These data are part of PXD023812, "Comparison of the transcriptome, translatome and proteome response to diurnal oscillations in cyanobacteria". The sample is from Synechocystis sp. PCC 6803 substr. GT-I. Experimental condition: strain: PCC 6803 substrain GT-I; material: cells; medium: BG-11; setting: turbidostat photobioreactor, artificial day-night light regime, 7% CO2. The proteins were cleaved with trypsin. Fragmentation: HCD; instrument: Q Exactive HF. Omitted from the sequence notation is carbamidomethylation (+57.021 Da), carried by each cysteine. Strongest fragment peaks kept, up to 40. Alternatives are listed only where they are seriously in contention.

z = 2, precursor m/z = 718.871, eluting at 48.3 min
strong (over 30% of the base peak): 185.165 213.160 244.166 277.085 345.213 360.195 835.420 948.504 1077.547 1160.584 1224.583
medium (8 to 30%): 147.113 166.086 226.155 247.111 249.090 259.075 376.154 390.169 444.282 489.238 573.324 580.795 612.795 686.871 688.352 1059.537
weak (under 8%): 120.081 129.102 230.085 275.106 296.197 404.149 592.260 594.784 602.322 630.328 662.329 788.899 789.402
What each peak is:
imm F 120.081
y1-H2O 129.102
y1 147.113
a2 185.165
b2 213.160
y2-H2O 226.155
y2 244.166
int. VM[+15.9949] 247.111
int. M[+15.9949]E-CO 249.090
int. M[+15.9949]E-H2O 259.075
int. M[+15.9949]E 277.085
b3-CH4SO 296.197
y3 345.213
b3 360.195
int. VM[+15.9949]E 376.154
int. M[+15.9949]EL 390.169
y4 444.282
b4 489.238
y5 573.324
y10-CH4SO^2 580.795
b5 602.322
y10^2 612.795
y11-CH4SO^2 630.328
y11^2 662.329
parent-CH4SO^2 686.871
y6 688.352
y7 835.420
y8 948.504
y9-H2O 1059.537
y9 1077.547
y10-CH4SO 1160.584
y10 1224.583
Proposed peptide: IVM[+15.9949]ELFDEVTPK
How sure: 99%
Lower-ranked matches: none close
Bond coverage: 11 of 11
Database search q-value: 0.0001
Organism: Synechocystis sp.
Measured neutral mass: 1435.727 Da
Residues whose order the peaks leave open: none